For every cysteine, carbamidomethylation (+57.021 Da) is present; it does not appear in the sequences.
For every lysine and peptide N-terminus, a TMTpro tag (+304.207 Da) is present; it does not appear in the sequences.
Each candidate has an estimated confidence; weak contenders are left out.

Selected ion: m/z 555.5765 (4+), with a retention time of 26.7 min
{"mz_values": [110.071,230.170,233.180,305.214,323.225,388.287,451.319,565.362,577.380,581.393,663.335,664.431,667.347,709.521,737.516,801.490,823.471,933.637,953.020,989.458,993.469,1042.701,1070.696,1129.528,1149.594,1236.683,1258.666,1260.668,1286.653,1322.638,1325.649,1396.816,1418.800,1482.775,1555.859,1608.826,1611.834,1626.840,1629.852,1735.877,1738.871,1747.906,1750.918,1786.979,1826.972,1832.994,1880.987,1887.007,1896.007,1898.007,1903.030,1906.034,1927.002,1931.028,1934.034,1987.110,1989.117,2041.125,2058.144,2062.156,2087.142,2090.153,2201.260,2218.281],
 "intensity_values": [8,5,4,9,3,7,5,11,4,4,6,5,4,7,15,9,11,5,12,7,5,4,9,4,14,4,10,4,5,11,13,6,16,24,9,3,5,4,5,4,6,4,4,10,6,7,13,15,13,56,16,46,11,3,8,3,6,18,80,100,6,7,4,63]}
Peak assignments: {"110.071": "immonium H", "305.214": "intact tag", "451.319": "y1", "565.362": "y2", "664.431": "y3", "709.521": "a1", "737.516": "b1", "801.490": "y4", "933.637": "b3", "1042.701": "a4", "1070.696": "b4", "1149.594": "y7", "1286.653": "y8", "1418.800": "b7", "1482.775": "y10", "1555.859": "b8"}
Matches:
  KPVHPNDHVNK, carrying a sodium ion in place of a proton (+21.982 Da) at an undetermined site: very likely
Protein's organism: Rattus norvegicus

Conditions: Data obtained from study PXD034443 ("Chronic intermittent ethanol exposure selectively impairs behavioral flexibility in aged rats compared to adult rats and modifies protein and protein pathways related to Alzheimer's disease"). The sample derives from Rattus norvegicus. Experimental condition: material: hippocampus; time: aged (70 weeks old at start); tmt mix: ethanol gavage and water gavage rats; fraction: 11. Proteolysis was carried out with trypsin. Note that the instrument was Q Exactive HF.